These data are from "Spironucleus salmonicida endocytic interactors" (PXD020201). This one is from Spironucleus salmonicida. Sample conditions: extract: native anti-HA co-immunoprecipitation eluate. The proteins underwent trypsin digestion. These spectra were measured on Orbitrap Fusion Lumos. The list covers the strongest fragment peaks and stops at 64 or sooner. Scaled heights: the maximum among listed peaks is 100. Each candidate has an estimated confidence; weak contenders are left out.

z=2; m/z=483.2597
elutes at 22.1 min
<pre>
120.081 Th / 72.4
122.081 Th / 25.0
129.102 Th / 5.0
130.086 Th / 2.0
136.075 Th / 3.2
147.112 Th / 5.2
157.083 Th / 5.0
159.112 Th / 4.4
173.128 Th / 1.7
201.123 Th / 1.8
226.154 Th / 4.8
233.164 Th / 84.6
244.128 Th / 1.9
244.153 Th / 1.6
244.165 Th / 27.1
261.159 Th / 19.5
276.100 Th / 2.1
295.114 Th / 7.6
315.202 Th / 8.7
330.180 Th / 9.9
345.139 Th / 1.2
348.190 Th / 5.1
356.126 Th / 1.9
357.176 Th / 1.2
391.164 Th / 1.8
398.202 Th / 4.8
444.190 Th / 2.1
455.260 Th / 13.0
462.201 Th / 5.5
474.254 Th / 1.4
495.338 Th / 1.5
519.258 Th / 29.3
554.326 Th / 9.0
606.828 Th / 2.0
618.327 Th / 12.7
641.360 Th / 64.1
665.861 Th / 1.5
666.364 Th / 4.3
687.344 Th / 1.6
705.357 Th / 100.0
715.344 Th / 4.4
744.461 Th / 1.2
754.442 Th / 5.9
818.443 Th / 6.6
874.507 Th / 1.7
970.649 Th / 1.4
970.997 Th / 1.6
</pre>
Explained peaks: y7 (705.357); a2 (233.164); F immonium (120.081); y7-CH4SO (641.360); y5 (519.258); y2 (244.165); b2 (261.159); y5-CH4SO (455.260); y6 (618.327); b3-H2O (330.180); y6-CH4SO (554.326); y3 (315.202); y8 (818.443); y8-CH4SO (754.442); y1 (147.112); b3 (348.190); y1-H2O (129.102); y2-H2O (226.154); int(GM(ox)A) (276.100); y1-NH3 (130.086); int(SVG) (244.128); int(SVGM(ox)) (391.164); int(LS) (201.123); int(LS-CO) (173.128); y7-H2O (687.344); parent-H2O++ (474.254)
Likeliest peptide: FLSVGM(ox)APK - 0.99
Monoisotopic mass: 964.5052 Da
Mass error: -0.4 ppm
Intensity explained: 86%
Bond coverage: 7 of 8
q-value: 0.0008
Order not fixed by the main ion series: G5-M6